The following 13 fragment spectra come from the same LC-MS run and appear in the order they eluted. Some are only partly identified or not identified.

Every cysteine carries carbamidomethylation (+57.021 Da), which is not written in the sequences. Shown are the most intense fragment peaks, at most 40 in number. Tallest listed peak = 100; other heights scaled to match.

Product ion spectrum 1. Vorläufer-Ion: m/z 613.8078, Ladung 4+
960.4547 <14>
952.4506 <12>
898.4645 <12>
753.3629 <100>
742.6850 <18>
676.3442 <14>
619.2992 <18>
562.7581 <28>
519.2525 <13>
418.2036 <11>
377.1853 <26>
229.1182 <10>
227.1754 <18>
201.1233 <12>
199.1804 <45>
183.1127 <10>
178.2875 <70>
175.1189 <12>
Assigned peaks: 175.1189 is y1, 199.1804 is a2, 227.1754 is b2, 377.1853 is y7 2+, 418.2036 is y4, 519.2525 is y5, 562.7581 is y11 2+, 619.2992 is y12 2+, 742.6850 is y20 3+, 753.3629 is y7, 952.4506 is y9
Proposed peptide: ILNKPM[Oxidation]NM[Oxidation]QLLGDAQPHTGGER, very likely
From protein: ATP-dependent RNA helicase DeaD (deaD, Q8XA87)
Protein's organism: Escherichia coli
Observed mass: 2451.202 Da

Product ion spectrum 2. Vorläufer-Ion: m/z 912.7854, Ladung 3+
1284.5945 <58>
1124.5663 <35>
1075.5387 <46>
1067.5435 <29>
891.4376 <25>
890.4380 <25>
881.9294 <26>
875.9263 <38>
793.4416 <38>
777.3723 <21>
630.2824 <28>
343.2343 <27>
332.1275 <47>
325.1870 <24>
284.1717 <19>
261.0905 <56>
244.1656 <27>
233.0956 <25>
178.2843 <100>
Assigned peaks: 233.0956 is a2, 261.0905 is b2, 284.1717 is y2, 325.1870 is int PNL, 332.1275 is b3, 630.2824 is y4, 1067.5435 is y8, 1124.5663 is y9, 1284.5945 is y10
Proposed peptide: MEAAGKPTDKPNLVCGPVQICWHK, very likely
Observed mass: 2735.334 Da

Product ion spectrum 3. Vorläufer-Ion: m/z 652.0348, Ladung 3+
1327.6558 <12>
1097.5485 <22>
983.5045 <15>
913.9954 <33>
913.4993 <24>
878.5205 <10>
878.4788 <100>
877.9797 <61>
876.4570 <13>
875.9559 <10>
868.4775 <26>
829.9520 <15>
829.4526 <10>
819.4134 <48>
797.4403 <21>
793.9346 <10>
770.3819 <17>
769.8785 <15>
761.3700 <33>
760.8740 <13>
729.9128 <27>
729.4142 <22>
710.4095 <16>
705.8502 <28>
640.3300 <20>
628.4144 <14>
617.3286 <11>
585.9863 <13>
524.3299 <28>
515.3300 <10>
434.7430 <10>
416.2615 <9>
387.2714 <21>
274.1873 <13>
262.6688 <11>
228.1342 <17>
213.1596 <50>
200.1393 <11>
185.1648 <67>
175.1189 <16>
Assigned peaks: 175.1189 is y1, 200.1393 is b2, 416.2615 is y4, 515.3300 is y5, 628.4144 is y6, 729.4142 is y13 2+, 729.9128 is y13 2+ M+1, 793.9346 is y14 2+, 829.4526 is y15 2+, 829.9520 is y15 2+ M+1, 877.9797 is y16 2+, 878.4788 is b8, 913.4993 is y17 2+, 913.9954 is y17 2+ M+1
Proposed peptide: KAPAEPQRYDAVLVAIGR, near certain
From protein: Dihydrolipoyl dehydrogenase (lpdA, P0A9P2)
Protein's organism: Escherichia coli
Observed mass: 1953.083 Da

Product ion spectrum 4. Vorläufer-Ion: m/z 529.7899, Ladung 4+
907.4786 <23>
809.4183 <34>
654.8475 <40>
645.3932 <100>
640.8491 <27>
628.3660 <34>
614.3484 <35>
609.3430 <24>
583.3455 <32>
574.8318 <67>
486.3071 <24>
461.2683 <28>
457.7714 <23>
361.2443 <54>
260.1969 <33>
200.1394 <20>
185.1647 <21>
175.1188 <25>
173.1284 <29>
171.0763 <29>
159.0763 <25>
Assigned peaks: 260.1969 is y2, 361.2443 is y3, 461.2683 is b9 2+, 486.3071 is b4, 574.8318 is b11 2+, 628.3660 is y6-NH3, 645.3932 is y6, 654.8475 is b12 2+
Proposed peptide: KLPFVAGHALNCYNAVTLK, very likely
From protein: Ubiquinone biosynthesis protein UbiV (ubiV, P45475)
Protein's organism: Escherichia coli
Observed mass: 2115.130 Da

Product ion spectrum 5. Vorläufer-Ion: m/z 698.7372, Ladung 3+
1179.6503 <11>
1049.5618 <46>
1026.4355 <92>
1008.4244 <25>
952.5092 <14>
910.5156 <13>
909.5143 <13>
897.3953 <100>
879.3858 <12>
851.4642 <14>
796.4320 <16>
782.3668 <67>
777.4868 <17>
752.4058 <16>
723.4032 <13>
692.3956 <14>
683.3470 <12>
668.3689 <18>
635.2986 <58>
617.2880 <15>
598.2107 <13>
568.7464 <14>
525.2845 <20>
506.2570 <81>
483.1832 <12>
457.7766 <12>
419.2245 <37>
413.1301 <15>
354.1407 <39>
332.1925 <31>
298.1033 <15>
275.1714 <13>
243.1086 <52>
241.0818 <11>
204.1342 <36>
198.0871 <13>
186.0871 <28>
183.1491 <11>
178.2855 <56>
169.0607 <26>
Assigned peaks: 457.7766 is b8-H2O 2+, 525.2845 is y9 2+, 723.4032 is y6, 851.4642 is y7, 952.5092 is y8, 1049.5618 is y9
Proposed peptide: ELHTIKLPLPTQYQTAIK, toss-up
Observed mass: 2093.190 Da

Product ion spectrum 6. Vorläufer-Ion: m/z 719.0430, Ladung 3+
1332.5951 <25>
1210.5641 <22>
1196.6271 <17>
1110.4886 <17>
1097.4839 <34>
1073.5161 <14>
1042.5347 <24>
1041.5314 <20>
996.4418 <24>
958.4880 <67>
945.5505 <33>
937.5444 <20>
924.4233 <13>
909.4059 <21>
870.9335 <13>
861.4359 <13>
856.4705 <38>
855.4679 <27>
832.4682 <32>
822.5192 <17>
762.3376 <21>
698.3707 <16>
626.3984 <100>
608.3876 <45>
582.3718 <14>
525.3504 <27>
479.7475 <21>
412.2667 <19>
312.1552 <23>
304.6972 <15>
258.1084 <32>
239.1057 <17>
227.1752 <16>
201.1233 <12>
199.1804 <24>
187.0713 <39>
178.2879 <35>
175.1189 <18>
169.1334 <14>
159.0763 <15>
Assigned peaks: 175.1189 is y1, 199.1804 is a2, 227.1752 is b2, 762.3376 is y6, 832.4682 is b8, 909.4059 is y7, 945.5505 is b9, 996.4418 is y8, 1097.4839 is y9, 1210.5641 is y10
Proposed peptide: LLNHGPTVLITSFDEQSQR, very likely
From protein: Uncharacterized protein YddH (yddH, P76121)
Protein's organism: Escherichia coli
Observed mass: 2154.107 Da

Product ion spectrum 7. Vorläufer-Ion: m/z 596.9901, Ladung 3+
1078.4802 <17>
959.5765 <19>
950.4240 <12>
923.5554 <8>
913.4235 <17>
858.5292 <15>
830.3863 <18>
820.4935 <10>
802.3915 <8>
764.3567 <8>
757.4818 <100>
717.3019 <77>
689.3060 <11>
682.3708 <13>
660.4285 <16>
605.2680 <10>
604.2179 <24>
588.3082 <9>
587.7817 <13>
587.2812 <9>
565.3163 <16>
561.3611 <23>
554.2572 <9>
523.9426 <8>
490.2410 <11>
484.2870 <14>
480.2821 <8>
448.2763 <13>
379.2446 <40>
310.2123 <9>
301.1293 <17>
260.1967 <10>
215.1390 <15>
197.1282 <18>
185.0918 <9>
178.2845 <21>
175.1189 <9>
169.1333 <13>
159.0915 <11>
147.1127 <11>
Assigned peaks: 147.1127 is y1, 169.1333 is int PV-CO, 197.1282 is int PV, 215.1390 is int LT, 260.1967 is y2, 301.1293 is b2, 310.2123 is int PVI, 379.2446 is y7 2+, 448.2763 is y4, 561.3611 is y5, 604.2179 is b5, 660.4285 is y6, 689.3060 is a6, 717.3019 is b6, 757.4818 is y7, 802.3915 is a7, 830.3863 is b7, 858.5292 is y8, 913.4235 is b8-H2O, 959.5765 is y9
Proposed peptide: YHGDMLLTTPVISTLK, near certain
From protein: Lipopolysaccharide heptosyltransferase 3 (waaQ, P25742)
Protein's organism: Escherichia coli
Observed mass: 1787.948 Da

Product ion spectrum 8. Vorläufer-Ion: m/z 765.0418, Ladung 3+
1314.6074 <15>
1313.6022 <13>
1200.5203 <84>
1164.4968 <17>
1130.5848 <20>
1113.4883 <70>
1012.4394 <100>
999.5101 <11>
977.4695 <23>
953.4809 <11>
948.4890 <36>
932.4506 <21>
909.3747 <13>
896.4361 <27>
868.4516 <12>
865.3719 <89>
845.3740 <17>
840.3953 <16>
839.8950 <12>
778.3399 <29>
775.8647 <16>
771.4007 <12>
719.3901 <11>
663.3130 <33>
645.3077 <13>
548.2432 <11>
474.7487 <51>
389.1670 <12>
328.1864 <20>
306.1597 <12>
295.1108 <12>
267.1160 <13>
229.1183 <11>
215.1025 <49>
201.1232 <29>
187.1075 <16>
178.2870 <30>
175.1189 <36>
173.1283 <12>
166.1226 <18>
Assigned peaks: 175.1189 is y1, 389.1670 is b4, 474.7487 is y7 2+, 645.3077 is y10 2+, 775.8647 is y12 2+, 839.8950 is y13 2+, 840.3953 is y13 2+ M+1, 896.4361 is y14 2+, 948.4890 is y7
Proposed peptide: TSEALLQFNPEDPYEIRDR, very likely
From protein: UPF0162 protein YchA (ychA, P0AGM6)
Protein's organism: Escherichia coli
Observed mass: 2292.104 Da

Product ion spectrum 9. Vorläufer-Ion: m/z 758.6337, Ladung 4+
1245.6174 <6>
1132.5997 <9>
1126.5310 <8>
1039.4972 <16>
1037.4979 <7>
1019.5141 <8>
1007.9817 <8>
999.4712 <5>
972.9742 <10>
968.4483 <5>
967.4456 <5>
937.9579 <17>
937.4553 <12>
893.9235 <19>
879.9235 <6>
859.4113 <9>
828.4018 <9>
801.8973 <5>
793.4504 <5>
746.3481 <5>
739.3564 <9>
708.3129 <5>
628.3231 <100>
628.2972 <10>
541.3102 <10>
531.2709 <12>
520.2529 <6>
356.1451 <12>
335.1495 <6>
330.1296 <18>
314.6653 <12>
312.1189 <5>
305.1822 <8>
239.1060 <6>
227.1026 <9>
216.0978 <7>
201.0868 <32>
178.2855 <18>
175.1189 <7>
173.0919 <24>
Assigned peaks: 305.1822 is y3, 541.3102 is y5, 893.9235 is y16 2+, 1019.5141 is b9, 1132.5997 is b10, 1245.6174 is y12
Proposed peptide: VKNELSQYGILPEEWGGESQFVHVSAK, toss-up
Observed mass: 3030.506 Da

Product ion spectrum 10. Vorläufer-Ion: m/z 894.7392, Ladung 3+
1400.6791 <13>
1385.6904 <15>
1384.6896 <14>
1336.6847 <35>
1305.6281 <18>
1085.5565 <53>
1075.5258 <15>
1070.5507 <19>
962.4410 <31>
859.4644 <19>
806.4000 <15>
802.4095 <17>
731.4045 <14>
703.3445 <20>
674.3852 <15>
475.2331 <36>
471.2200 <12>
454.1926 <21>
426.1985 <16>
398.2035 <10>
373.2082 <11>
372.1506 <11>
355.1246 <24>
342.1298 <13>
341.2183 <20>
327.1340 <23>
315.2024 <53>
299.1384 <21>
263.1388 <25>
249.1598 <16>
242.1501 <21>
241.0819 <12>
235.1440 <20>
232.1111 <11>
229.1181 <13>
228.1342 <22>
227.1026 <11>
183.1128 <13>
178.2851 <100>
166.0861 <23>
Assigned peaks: 235.1440 is a2, 263.1388 is b2, 315.2024 is y3, 341.2183 is int VLQ, 342.1298 is int PED, 475.2331 is y4, 674.3852 is b6, 703.3445 is y6, 802.4095 is y7, 962.4410 is y8, 1075.5258 is y9
Proposed peptide: YVLQVAPEDCTGCNLCVEVCPAK, very likely
From protein: Probable pyruvate-flavodoxin oxidoreductase (ydbK, P52647)
Protein's organism: Escherichia coli
Observed mass: 2681.196 Da

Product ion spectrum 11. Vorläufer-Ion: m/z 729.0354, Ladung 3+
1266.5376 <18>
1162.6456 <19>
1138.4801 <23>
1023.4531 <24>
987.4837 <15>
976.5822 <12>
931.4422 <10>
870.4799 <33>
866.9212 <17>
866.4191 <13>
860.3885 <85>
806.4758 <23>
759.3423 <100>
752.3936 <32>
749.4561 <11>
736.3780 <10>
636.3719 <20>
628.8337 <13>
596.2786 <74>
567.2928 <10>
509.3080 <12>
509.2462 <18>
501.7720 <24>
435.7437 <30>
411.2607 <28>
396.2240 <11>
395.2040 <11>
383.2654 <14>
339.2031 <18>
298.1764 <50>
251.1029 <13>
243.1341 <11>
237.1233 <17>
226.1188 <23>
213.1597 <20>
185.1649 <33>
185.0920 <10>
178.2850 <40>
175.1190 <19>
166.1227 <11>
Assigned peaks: 175.1190 is y1, 185.0920 is b2, 226.1188 is int PQ, 251.1029 is int YS, 298.1764 is b3, 339.2031 is int LPQ, 383.2654 is a4, 395.2040 is y3, 396.2240 is int PQLG, 411.2607 is b4, 509.2462 is y4, 509.3080 is int PQLGL, 596.2786 is y5, 636.3719 is b6, 749.4561 is b7, 759.3423 is y6, 806.4758 is b8, 860.3885 is y7, 976.5822 is b10, 1023.4531 is y8, 1138.4801 is y9, 1162.6456 is b12, 1266.5376 is y11
Proposed peptide: SPLLPQLGLGADYTYSNGYR, near certain
From protein: Outer membrane protein TolC (tolC, P02930)
Protein's organism: Escherichia coli
Observed mass: 2184.084 Da

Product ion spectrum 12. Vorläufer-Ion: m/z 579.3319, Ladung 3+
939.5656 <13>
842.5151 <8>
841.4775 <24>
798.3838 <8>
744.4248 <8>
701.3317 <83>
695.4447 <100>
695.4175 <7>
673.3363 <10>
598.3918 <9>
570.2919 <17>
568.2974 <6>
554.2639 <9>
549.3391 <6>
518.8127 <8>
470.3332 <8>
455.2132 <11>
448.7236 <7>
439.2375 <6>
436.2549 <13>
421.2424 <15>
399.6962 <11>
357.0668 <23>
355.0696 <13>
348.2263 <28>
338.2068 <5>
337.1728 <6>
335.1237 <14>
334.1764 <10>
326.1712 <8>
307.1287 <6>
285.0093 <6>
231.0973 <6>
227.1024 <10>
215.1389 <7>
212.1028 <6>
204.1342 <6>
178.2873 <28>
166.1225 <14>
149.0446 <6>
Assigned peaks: 204.1342 is y2, 215.1389 is b2, 421.2424 is y8 2+, 744.4248 is y7, 841.4775 is y8
Proposed peptide: LTIPEVELPNAELLGK, very likely
From protein: ATP-dependent RNA helicase DeaD (deaD, Q8XA87)
Protein's organism: Escherichia coli
Observed mass: 1734.974 Da

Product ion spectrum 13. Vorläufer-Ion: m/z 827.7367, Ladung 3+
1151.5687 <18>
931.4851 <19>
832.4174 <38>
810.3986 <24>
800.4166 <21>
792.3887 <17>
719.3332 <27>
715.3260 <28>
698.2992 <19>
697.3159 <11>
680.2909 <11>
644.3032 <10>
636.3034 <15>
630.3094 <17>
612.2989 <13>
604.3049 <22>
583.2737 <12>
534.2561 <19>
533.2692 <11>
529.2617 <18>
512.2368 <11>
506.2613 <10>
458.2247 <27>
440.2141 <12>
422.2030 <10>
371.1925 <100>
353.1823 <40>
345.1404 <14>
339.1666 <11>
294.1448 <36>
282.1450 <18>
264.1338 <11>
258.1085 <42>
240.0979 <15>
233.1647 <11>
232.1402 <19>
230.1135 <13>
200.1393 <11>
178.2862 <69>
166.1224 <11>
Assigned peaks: 230.1135 is b2, 232.1402 is y2, 240.0979 is int EAG-H2O, 258.1085 is int EAG, 294.1448 is y6-NH3 2+, 345.1404 is int SEAG, 533.2692 is y5, 604.3049 is y6, 644.3032 is b5, 719.3332 is y7, 832.4174 is y8, 931.4851 is y9, 1151.5687 is y11
Proposed peptide: TQEWVTQGLSEAGYVIDAVSDGR, very likely
From protein: Transcriptional regulatory protein HprR (hprR, P76340)
Protein's organism: Escherichia coli
Observed mass: 2480.188 Da

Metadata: Sample species: Escherichia coli. The study develops and validates false-discovery-rate estimation for protein-protein interactions identified by crosslinking mass spectrometry in E. coli. In this dataset, complexes affinity-purified from E. coli K12 strains with endogenously SPA-tagged RpoB, NusG or YacL were crosslinked with the photoactivatable crosslinker sulfo-SDA. Crosslinked peptides were separated by size exclusion and acquired per fraction in duplicate injections to map the binding site of YacL on RNA polymerase. The sample: run type: fraction series; strain: K12; material: affinity pull-down eluate from cell lysate; genotype: SPA-tagged nusG; treatment: anti-FLAG pull-down, bait NusG; extract: sulfo-SDA crosslinked tryptic peptides, peptide size exclusion fraction; fraction: SEC fraction 08. For digestion, trypsin was used. These spectra were measured on Orbitrap Fusion Lumos.